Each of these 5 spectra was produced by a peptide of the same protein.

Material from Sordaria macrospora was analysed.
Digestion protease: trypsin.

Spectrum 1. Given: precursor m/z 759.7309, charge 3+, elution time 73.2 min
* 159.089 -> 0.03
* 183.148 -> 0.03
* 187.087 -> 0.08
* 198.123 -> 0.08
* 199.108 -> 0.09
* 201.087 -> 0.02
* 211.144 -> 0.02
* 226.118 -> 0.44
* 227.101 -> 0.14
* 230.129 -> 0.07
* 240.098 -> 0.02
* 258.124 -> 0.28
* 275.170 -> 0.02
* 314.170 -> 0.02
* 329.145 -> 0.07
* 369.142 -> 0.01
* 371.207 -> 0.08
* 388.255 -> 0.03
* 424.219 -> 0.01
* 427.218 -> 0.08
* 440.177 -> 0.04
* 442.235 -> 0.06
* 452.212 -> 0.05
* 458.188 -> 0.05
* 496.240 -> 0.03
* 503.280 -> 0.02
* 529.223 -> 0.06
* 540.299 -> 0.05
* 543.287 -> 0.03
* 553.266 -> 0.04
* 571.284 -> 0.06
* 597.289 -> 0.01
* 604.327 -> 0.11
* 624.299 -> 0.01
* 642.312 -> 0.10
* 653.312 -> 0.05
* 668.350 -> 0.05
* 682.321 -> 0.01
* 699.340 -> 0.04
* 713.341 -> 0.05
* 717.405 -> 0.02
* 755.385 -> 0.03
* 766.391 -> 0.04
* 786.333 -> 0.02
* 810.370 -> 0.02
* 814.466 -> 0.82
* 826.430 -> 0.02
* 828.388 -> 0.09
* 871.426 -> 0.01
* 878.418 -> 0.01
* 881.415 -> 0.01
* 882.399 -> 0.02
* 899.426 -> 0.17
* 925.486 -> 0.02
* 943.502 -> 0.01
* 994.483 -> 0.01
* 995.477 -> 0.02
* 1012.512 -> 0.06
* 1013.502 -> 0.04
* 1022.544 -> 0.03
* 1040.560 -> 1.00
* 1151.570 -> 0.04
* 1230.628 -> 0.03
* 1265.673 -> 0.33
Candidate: AWIAEQEALPQPEPLTDIQK
Match probability: 99%
Identified fragments:
* 275.170 = y2 +QK
* 388.255 = y3 +I
* 503.280 = y4 +D
* 604.327 = y5 +T
* 717.405 = y6 +L
* 814.466 = y7 +P
* 943.502 = y8 +E
* 1040.560 = y9 +P
* 1265.673 = y11 +PQ
* 258.124 = b2 +AW
* 371.207 = b3 +I
* 571.284 = b5 +AE
* 699.340 = b6 +Q
* 828.388 = b7 +E
* 899.426 = b8 +A
* 1012.512 = b9 +L
* 925.486 = y8-H2O
* 1022.544 = y9-H2O
* 682.321 = b6-NH3
* 810.370 = b7-H2O
* 881.415 = b8-H2O
* 882.399 = b8-NH3
* 994.483 = b9-H2O
* 995.477 = b9-NH3
* 230.129 = a2
* 871.426 = a8
* 183.148 = int. LP-CO
* 198.123 = int. PQ-CO
* 199.108 = int. PE-CO
* 201.087 = int. AE
* 211.144 = int. LP
* 226.118 = int. PQ
* 227.101 = int. PE
* 314.170 = int. IAE
* 329.145 = int. AEQ
* 427.218 = int. PLTD
* 452.212 = int. PQPE
* 458.188 = int. AEQE
* 540.299 = int. PLTDI
* 653.312 = int. PEPLTD
* 159.089 = imm W

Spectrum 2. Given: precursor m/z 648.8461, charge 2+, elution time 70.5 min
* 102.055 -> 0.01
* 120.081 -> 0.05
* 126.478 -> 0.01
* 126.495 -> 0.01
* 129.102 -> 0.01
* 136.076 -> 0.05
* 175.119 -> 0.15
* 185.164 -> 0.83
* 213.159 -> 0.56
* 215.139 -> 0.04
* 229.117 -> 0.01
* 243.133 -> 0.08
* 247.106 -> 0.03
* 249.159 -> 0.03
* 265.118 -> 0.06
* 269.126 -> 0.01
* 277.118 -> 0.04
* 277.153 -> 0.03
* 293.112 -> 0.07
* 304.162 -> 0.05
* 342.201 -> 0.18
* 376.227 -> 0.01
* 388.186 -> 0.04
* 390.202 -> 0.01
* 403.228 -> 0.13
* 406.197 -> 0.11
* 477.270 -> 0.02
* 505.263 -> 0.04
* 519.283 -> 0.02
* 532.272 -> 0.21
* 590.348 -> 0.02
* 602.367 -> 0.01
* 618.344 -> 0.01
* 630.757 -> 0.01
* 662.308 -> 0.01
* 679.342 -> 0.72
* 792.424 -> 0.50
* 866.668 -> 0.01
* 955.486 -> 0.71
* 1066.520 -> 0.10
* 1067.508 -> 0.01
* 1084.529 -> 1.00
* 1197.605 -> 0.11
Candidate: VLEYLFEVER
Match probability: 99%
Identified fragments:
* 175.119 = y1 +R
* 304.162 = y2 +E
* 403.228 = y3 +V
* 532.272 = y4 +E
* 679.342 = y5 +F
* 792.424 = y6 +L
* 955.486 = y7 +Y
* 1084.529 = y8 +E
* 1197.605 = y9 +L
* 213.159 = b2 +VL
* 342.201 = b3 +E
* 505.263 = b4 +Y
* 618.344 = b5 +L
* 662.308 = y5-NH3
* 1066.520 = y8-H2O
* 1067.508 = y8-NH3
* 185.164 = a2
* 477.270 = a4
* 215.139 = int. LE-CO
* 229.117 = int. EV
* 243.133 = int. LE
* 249.159 = int. YL-CO
* 265.118 = int. EY-CO
* 277.118 = int. FE
* 277.153 = int. YL
* 293.112 = int. EY
* 388.186 = int. LEY-H2O
* 390.202 = int. LFE
* 406.197 = int. LEY
* 519.283 = int. LEYL
* 102.055 = imm E
* 120.081 = imm F
* 136.076 = imm Y

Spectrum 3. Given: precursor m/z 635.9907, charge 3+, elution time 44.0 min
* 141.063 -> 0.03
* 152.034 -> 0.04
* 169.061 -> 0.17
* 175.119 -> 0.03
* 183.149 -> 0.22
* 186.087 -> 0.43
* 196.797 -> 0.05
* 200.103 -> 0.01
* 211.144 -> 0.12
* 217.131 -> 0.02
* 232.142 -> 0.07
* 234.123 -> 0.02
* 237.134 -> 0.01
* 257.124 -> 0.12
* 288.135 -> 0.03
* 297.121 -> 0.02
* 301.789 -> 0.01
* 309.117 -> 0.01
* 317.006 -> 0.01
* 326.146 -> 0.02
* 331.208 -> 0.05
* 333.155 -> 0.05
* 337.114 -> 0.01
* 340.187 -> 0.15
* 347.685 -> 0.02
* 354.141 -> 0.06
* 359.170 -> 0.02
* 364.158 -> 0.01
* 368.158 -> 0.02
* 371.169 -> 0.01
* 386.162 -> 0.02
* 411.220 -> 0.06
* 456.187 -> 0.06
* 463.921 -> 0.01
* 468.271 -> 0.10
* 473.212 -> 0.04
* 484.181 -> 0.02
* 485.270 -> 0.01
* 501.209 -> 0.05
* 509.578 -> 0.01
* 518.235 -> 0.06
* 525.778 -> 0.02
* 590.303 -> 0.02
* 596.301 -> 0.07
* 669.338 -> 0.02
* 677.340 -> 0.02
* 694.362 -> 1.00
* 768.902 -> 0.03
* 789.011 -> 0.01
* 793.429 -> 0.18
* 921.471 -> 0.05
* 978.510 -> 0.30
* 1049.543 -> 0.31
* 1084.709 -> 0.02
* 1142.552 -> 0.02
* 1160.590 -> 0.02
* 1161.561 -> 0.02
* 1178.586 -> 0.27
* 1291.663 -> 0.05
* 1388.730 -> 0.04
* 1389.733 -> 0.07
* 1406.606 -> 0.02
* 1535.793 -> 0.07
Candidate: GQANFPIEAGQVPEHVGR
Match probability: 99%
Identified fragments:
* 175.119 = y1 +R
* 232.142 = y2 +G
* 331.208 = y3 +V
* 468.271 = y4 +H
* 694.362 = y6 +PE
* 347.685 = y6++
* 793.429 = y7 +V
* 978.510 = y9 +GQ
* 1049.543 = y10 +A
* 1178.586 = y11 +E
* 1291.663 = y12 +I
* 1388.730 = y13 +P
* 1535.793 = y14 +F
* 186.087 = b2 +GQ
* 257.124 = b3 +A
* 371.169 = b4 +N
* 518.235 = b5 +F
* 677.340 = y6-NH3
* 1160.590 = y11-H2O
* 1161.561 = y11-NH3
* 169.061 = b2-NH3
* 354.141 = b4-NH3
* 501.209 = b5-NH3
* 183.149 = int. PI-CO
* 200.103 = int. QA
* 211.144 = int. PI
* 237.134 = int. HV
* 333.155 = int. ANF
* 340.187 = int. PIE
* 359.170 = int. NFP
* 364.158 = int. PEH
* 411.220 = int. PIEA
* 596.301 = int. PIEAGQ

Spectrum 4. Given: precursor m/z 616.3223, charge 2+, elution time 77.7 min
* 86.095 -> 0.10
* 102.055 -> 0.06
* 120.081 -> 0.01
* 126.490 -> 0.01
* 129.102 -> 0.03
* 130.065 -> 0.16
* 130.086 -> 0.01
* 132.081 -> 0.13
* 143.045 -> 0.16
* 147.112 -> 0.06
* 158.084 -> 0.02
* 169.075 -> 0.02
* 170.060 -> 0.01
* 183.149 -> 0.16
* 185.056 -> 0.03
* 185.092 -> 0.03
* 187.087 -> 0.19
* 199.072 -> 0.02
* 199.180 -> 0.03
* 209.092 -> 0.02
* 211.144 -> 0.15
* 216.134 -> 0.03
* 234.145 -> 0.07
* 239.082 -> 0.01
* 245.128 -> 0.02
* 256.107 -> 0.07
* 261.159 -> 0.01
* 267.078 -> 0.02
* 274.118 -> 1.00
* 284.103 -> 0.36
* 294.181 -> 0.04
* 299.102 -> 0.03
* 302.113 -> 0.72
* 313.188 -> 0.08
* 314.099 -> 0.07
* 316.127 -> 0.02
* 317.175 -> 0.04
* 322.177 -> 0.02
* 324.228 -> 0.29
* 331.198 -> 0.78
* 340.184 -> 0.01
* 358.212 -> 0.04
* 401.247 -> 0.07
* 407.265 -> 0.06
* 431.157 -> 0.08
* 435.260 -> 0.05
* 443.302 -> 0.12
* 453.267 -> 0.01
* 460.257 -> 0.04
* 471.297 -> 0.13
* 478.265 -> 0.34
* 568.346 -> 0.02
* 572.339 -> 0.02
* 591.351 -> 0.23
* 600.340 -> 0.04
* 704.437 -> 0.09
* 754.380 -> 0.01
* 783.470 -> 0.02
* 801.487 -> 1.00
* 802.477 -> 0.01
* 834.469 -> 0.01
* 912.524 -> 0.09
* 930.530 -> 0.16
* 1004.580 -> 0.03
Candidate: DWEPILFPSK
Match probability: 99%
Identified fragments:
* 147.112 = y1 +K
* 234.145 = y2 +S
* 331.198 = y3 +P
* 478.265 = y4 +F
* 591.351 = y5 +L
* 704.437 = y6 +I
* 801.487 = y7 +P
* 401.247 = y7++
* 930.530 = y8 +E
* 302.113 = b2 +DW
* 431.157 = b3 +E
* 754.380 = b6 +PIL
* 129.102 = y1-H2O
* 130.086 = y1-NH3
* 216.134 = y2-H2O
* 313.188 = y3-H2O
* 460.257 = y4-H2O
* 783.470 = y7-H2O
* 912.524 = y8-H2O
* 284.103 = b2-H2O
* 274.118 = a2
* 183.149 = int. PI-CO
* 185.092 = int. PS
* 211.144 = int. PI
* 245.128 = int. FP
* 261.159 = int. LF
* 316.127 = int. WE
* 322.177 = int. EPI-H2O
* 324.228 = int. PIL
* 340.184 = int. EPI
* 358.212 = int. LFP
* 453.267 = int. EPIL
* 471.297 = int. PILF
* 568.346 = int. PILFP
* 86.095 = imm L/I
* 102.055 = imm E
* 120.081 = imm F

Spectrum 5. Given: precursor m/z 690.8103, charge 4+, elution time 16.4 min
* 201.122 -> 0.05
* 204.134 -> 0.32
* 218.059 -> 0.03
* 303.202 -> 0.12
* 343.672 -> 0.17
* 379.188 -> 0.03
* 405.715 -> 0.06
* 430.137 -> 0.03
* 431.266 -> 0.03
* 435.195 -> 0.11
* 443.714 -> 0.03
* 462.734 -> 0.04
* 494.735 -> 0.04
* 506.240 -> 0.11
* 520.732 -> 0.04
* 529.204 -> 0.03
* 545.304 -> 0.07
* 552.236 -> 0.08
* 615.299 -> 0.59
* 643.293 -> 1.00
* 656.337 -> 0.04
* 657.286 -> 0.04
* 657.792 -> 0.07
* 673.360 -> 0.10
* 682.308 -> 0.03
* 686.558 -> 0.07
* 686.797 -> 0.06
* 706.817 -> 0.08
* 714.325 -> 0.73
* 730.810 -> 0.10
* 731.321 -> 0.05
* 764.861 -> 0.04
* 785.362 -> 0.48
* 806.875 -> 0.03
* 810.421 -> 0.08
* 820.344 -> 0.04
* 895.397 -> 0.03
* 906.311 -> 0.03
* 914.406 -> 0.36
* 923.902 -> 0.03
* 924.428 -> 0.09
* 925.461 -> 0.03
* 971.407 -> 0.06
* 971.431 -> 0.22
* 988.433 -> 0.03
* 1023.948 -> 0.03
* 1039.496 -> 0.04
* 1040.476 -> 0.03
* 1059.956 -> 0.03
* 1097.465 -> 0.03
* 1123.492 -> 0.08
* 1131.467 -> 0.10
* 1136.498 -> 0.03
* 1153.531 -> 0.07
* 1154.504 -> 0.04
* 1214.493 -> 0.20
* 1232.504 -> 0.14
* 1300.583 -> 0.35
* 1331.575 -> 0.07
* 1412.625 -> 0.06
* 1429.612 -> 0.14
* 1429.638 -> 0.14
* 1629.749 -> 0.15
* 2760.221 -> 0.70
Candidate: YRDAHAAEGC(+57.02)TVEFNDNHQNQVGK
Match probability: 98%
Identified fragments:
* 204.134 = y2 +GK
* 303.202 = y3 +V
* 431.266 = y4 +Q
* 545.304 = y5 +N
* 673.360 = y6 +Q
* 810.421 = y7 +H
* 405.715 = y7++
* 462.734 = y8++ +N
* 1039.496 = y9 +D
* 1153.531 = y10 +N
* 1300.583 = y11 +F
* 1429.638 = y12 +E
* 764.861 = y13++ +V
* 1629.749 = y14 +T
* 895.397 = y15++ +C(+57.02)
* 923.902 = y16++ +G
* 988.433 = y17++ +E
* 1023.948 = y18++ +A
* 435.195 = b3 +YRD
* 506.240 = b4 +A
* 643.293 = b5 +H
* 714.325 = b6 +A
* 785.362 = b7 +A
* 914.406 = b8 +E
* 971.431 = b9 +G
* 1131.467 = b10 +C(+57.02)
* 1232.504 = b11 +T
* 1331.575 = b12 +V
* 730.810 = b13++ +E
* 656.337 = y6-NH3
* 1136.498 = y10-NH3
* 1412.625 = y12-NH3
* 706.817 = y12-NH3++
* 806.875 = y14-NH3++
* 1154.504 = y21-H2O++
* 1214.493 = b11-H2O
* 657.286 = b12-H2O++
* 657.792 = b12-NH3++
* 615.299 = a5
* 686.558 = p-NH3++++
* 2760.221 = p
* 201.122 = int. TV
* 218.059 = int. GC(+57.02)

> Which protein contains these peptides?
Uncharacterized protein (SMACR_00075, A0A8S8ZJZ7).

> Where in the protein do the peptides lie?
AWIAEQEALPQPEPLTDIQK (69-88), YRDAHAAEGCTVEFNDNHQNQVGK (119-142), DWEPILFPSK (156-165), GQANFPIEAGQVPEHVGR (371-388), VLEYLFEVER (406-415).

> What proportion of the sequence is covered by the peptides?
Together they cover 82 out of 431 residues (19%).